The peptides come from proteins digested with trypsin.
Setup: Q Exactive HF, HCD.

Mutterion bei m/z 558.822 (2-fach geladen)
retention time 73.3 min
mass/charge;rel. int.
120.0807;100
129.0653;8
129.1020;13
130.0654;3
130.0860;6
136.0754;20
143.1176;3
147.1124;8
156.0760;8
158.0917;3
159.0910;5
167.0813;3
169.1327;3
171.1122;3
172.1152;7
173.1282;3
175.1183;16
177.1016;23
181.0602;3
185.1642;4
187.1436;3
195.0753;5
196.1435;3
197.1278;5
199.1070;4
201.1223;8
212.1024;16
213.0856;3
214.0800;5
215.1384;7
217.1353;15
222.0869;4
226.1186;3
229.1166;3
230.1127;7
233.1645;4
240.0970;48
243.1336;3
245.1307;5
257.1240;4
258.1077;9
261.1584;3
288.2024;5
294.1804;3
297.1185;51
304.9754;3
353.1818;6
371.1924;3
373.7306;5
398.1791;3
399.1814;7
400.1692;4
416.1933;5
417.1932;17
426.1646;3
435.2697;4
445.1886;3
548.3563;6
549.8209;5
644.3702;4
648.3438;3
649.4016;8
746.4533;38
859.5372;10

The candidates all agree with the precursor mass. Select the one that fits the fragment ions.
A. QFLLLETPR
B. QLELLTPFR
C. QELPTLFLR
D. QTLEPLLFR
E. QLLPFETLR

Best fit: C
Matched b and y ion counts: 1 for A, 4 for B, 10 for C, 4 for D and 2 for E.

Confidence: secure, 99%
Annotation: 175.1183 y1 | 288.2024 y2 | 435.2697 y3 | 548.3563 y4 | 649.4016 y5 | 746.4533 y6 | 373.7306 y6^2 | 859.5372 y7 | 258.1077 b2 | 371.1924 b3 | 158.0917 y1-NH3 | 240.0970 b2-H2O | 353.1818 b3-H2O | 230.1127 a2 | 549.8209 precursor-H2O^2 | 171.1122 internal PT-CO | 187.1436 internal TL-CO | 197.1278 internal TL-H2O | 199.1070 internal PT | 215.1384 internal TL | 233.1645 internal LF-CO | 243.1336 internal EL | 261.1584 internal LF | 120.0807 Imm-F